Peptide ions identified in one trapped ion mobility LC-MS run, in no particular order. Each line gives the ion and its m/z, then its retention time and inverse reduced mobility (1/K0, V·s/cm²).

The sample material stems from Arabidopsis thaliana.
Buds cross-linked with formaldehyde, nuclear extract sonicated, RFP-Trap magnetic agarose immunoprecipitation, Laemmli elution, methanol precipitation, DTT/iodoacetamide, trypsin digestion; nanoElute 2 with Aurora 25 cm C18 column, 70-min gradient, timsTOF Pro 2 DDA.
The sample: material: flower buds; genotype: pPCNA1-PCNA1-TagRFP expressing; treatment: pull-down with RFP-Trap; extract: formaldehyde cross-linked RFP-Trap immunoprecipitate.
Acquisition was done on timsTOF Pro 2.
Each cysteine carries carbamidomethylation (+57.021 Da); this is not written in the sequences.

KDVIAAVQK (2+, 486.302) RT 15.1 min; 1/K0 = 0.834
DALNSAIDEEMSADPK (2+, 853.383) RT 42.1 min; 1/K0 = 1.086
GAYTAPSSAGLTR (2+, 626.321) RT 19.1 min; 1/K0 = 0.932
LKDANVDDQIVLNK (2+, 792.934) RT 27.1 min; 1/K0 = 1.076
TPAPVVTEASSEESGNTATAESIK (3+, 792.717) RT 29.2 min; 1/K0 = 1.026
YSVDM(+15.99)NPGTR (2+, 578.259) RT 13.2 min; 1/K0 = 0.879
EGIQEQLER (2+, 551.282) RT 19.8 min; 1/K0 = 0.858
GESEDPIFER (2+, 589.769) RT 27.1 min; 1/K0 = 0.886
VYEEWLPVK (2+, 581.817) RT 51.2 min; 1/K0 = 0.892
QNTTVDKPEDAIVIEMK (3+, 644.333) RT 41.4 min; 1/K0 = 0.921
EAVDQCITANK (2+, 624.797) RT 15.0 min; 1/K0 = 0.912
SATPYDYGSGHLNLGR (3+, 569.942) RT 31.1 min; 1/K0 = 0.879
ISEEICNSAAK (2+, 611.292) RT 14.5 min; 1/K0 = 0.897
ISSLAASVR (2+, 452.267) RT 21.2 min; 1/K0 = 0.797
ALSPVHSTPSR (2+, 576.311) RT 12.9 min; 1/K0 = 0.901
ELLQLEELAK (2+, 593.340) RT 57.7 min; 1/K0 = 0.921
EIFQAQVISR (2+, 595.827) RT 37.4 min; 1/K0 = 0.888
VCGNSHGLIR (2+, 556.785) RT 13.9 min; 1/K0 = 0.901
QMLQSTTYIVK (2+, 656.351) RT 35.2 min; 1/K0 = 1.001
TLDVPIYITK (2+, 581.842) RT 55.0 min; 1/K0 = 0.920
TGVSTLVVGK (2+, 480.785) RT 27.8 min; 1/K0 = 0.817
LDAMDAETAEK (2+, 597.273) RT 17.2 min; 1/K0 = 0.896
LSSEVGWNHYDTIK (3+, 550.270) RT 33.2 min; 1/K0 = 0.845
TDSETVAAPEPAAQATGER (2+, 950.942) RT 19.4 min; 1/K0 = 1.126
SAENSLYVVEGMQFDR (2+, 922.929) RT 57.7 min; 1/K0 = 1.083
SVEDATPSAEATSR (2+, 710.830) RT 13.3 min; 1/K0 = 0.974
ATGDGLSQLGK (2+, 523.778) RT 20.0 min; 1/K0 = 0.862
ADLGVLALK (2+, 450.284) RT 49.0 min; 1/K0 = 0.824
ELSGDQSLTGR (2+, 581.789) RT 16.2 min; 1/K0 = 0.898
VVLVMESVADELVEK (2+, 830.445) RT 72.0 min; 1/K0 = 1.078
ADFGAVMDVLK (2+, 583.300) RT 65.4 min; 1/K0 = 0.926
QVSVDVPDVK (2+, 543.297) RT 30.9 min; 1/K0 = 0.870
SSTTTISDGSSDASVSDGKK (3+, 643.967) RT 12.4 min; 1/K0 = 0.899
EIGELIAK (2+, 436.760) RT 29.7 min; 1/K0 = 0.802
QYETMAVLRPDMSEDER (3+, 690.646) RT 40.0 min; 1/K0 = 0.878
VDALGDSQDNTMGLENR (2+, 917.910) RT 30.3 min; 1/K0 = 1.098
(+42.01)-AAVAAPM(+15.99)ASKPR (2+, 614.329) RT 15.9 min; 1/K0 = 0.974
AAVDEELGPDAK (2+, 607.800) RT 18.8 min; 1/K0 = 0.888
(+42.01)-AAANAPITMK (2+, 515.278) RT 30.4 min; 1/K0 = 0.867
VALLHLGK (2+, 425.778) RT 34.0 min; 1/K0 = 0.815
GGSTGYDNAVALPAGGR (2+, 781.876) RT 27.7 min; 1/K0 = 1.026
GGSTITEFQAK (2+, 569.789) RT 22.1 min; 1/K0 = 0.879
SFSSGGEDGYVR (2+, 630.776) RT 17.3 min; 1/K0 = 0.919
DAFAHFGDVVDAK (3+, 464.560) RT 43.6 min; 1/K0 = 0.804
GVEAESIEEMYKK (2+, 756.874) RT 30.2 min; 1/K0 = 1.064
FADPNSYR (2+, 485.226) RT 15.7 min; 1/K0 = 0.805
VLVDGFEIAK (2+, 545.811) RT 50.2 min; 1/K0 = 0.879
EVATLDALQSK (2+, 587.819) RT 31.3 min; 1/K0 = 0.906
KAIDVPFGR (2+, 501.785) RT 29.1 min; 1/K0 = 0.846
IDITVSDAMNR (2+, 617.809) RT 37.2 min; 1/K0 = 0.922
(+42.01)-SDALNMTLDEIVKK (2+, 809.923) RT 70.8 min; 1/K0 = 1.108
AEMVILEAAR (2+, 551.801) RT 44.1 min; 1/K0 = 0.872
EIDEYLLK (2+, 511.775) RT 40.7 min; 1/K0 = 0.847
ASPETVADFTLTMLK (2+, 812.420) RT 73.7 min; 1/K0 = 1.072
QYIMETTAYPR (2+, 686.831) RT 31.4 min; 1/K0 = 0.991
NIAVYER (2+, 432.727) RT 18.1 min; 1/K0 = 0.769